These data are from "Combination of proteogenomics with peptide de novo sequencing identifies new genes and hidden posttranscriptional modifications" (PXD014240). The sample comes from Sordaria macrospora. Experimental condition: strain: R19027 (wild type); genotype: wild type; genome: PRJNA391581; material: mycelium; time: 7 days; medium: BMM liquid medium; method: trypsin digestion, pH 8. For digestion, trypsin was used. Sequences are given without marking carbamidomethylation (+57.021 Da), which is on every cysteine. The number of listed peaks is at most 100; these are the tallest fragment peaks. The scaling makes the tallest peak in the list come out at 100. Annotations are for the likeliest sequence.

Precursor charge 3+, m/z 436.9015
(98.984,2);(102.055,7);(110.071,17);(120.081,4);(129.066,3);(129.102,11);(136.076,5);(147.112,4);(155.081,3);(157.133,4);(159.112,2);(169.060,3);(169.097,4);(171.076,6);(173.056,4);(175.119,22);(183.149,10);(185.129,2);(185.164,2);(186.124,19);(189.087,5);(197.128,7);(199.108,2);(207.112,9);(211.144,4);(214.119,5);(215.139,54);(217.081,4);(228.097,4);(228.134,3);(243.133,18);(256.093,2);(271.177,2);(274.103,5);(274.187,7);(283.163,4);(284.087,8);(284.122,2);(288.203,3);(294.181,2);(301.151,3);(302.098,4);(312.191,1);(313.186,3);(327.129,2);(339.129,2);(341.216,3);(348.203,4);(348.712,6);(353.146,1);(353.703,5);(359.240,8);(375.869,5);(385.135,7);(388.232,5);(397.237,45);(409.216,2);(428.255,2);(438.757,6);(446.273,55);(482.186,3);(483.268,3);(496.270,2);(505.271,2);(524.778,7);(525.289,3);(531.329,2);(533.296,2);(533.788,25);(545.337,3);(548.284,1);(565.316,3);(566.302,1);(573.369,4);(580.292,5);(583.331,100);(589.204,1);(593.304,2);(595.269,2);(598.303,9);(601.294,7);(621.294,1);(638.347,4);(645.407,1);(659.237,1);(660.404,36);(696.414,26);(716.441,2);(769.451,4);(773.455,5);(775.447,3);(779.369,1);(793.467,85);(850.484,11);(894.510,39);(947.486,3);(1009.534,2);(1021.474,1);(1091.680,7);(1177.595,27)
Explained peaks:
175.12  y1 +R
288.20  y2 +I
359.24  y3 +A
446.27  y4 +S
583.33  y5 +H
696.41  y6 +L
348.71  y6^2
793.47  y7 +P
397.24  y7^2
894.51  y8 +T
1009.53  y9 +D
505.27  y9^2
533.79  y10^2 +G
598.30  y11^2 +E
243.13  b2 +IE
271.18  y2-NH3
565.32  y5-H2O
566.30  y5-NH3
283.16  y5-H2O^2
388.23  y7-H2O^2
438.76  y8-H2O^2
496.27  y9-H2O^2
524.78  y10-H2O^2
1177.60  y11-H2O
595.27  b6-H2O
215.14  a2
157.13  internal AI-CO
173.06  internal GD
183.15  internal PL-CO
185.13  internal AI
189.09  internal DT-CO
199.11  internal TP
211.14  internal PL
217.08  internal DT
256.09  internal GDT-H2O
274.10  internal GDT
284.09  internal EGD-H2O
294.18  internal TPL-H2O
302.10  internal EGD
312.19  internal TPL
348.20  internal PLH
409.22  internal LHSA
102.06  immonium E
110.07  immonium H
Likeliest peptide: IEGDTPLHSAIR
Probability correct: 0.99
Next best: none close
Molecular formula: C56H93N17O19; Monoisotopic mass: 1307.6834 Da; Intensity explained: 72%; Observed mass: 1307.683 Da; Order taken from the database: none